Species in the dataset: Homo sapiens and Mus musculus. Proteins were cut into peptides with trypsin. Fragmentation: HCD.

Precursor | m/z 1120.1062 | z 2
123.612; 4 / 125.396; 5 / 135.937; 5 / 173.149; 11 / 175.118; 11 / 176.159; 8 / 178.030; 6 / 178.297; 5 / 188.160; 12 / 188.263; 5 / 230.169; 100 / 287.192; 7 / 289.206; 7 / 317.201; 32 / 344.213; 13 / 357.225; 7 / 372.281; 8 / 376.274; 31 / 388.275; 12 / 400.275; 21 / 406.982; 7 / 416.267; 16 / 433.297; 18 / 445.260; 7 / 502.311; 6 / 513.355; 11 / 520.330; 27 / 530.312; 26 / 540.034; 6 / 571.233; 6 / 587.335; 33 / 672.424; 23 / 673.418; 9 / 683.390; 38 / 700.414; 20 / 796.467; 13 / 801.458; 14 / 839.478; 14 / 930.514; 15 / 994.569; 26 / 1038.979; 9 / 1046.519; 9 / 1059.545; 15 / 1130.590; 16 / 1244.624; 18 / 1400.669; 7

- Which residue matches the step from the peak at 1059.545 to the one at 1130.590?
  A gap of 71.045 fits alanine (A), residue mass 71.037.

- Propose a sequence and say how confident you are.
  (tmt)-SVNGITEEADPTIYSGK(tmt) (confidence 90%)

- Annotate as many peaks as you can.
  376.274,y1
433.297,y2
520.330,y3
683.390,y4
796.467,y5
994.569,y7
317.201,b1
416.267,b2
530.312,b3
587.335,b4
700.414,b5
801.458,b6
930.514,b7
1059.545,b8
1130.590,b9
289.206,a1
388.275,a2
502.311,a3
672.424,a5
230.169,intact tag

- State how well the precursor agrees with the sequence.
  Referenced to the computed m/z of 1120.0965, the error is +8.6 ppm.

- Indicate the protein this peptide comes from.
  Cold shock domain-containing protein E1 (CSDE1, O75534, Homo sapiens), residues 584 to 600.

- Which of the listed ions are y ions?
  y1, y2, y3, y4, y5 and y7.

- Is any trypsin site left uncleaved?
  No missed sites.